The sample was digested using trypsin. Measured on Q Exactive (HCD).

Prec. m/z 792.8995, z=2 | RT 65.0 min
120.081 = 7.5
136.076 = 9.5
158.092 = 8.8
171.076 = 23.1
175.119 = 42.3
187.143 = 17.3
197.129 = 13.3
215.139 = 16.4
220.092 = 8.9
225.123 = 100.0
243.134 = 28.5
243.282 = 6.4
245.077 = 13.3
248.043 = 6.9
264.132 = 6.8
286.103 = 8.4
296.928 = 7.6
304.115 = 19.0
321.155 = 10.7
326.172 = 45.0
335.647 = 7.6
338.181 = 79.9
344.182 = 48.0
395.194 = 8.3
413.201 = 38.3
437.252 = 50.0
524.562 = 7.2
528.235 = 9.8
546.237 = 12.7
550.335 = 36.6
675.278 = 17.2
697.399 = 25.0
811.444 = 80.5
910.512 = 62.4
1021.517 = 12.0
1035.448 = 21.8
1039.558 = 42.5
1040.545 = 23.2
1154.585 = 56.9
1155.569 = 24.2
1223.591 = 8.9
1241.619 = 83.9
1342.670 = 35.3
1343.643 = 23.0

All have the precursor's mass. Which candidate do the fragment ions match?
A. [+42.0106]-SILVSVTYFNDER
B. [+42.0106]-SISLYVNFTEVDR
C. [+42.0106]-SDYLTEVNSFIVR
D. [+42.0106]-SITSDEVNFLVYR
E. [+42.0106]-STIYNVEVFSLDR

[+42.0106]-SITSDEVNFLVYR (D). Count the b and y ions that match: 3 for A, 3 for B, 2 for C, 16 for D and 3 for E.

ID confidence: very high
Peak assignments:
120.081  immonium F
136.076  immonium Y
158.092  y1-NH3+
175.119  y1+
215.139  a2+
225.123  b2-H2O+
243.134  b2+
245.077  int(DE)
286.103  int(TSD-H2O)
304.115  int(TSD)
321.155  y2-NH3+
326.172  b3-H2O+
338.181  y2+
344.182  b3+
413.201  b4-H2O+
437.252  y3+
528.235  b5-H2O+
546.237  b5+
550.335  y4+
675.278  b6+
697.399  y5+
811.444  y6+
910.512  y7+
1035.448  b9+
1039.558  y8+
1154.585  y9+
1223.591  y10-H2O+
1241.619  y10+
1342.670  y11+